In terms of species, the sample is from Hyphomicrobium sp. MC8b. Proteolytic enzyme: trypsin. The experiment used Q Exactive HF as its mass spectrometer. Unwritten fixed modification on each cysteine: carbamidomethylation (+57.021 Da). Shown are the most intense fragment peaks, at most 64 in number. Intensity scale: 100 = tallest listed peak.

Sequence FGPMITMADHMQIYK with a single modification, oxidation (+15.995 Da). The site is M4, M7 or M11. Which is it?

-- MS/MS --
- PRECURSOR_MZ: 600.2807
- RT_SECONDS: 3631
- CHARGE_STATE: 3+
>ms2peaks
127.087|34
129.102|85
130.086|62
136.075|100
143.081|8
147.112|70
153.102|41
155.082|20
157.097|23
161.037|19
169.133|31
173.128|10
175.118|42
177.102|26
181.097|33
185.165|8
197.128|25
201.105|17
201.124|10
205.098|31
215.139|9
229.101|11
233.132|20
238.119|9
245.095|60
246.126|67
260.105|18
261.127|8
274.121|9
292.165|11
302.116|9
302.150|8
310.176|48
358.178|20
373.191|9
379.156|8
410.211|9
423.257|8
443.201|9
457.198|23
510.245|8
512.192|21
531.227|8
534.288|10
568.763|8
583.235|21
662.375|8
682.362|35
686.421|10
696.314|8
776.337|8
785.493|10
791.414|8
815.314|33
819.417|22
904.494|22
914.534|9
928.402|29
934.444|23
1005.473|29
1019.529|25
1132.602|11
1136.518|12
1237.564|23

The site that agrees with y9++ at 568.763, y9 at 1136.518 and y10 at 1237.564 is M4 and not M7. M4 fits y5 at 682.362, y7 at 934.444 and y8 at 1005.473; the alternative, M11, fails to. The answer is M4, corresponding to FGPM[Oxidation]ITMADHMQIYK.

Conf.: confident, 99%
Explained peaks: 147.112 = y1 | 310.176 = y2 | 423.257 = y3 | 682.362 = y5 | 819.417 = y6 | 410.211 = y6++ | 934.444 = y7 | 1005.473 = y8 | 1136.518 = y9 | 568.763 = y9++ | 1237.564 = y10 | 205.098 = b2 | 302.150 = b3 | 129.102 = y1-H2O | 130.086 = y1-NH3 | 292.165 = y2-H2O | 534.288 = y4-NH3 | 776.337 = b7-H2O | 177.102 = a2 | 302.116 = int(GPM[Oxidation]) | 358.178 = int(PM[Oxidation]I) | 373.191 = int(MQI) | 510.245 = int(HMQI) | 512.192 = int(DHMQ) | 136.075 = imm. Y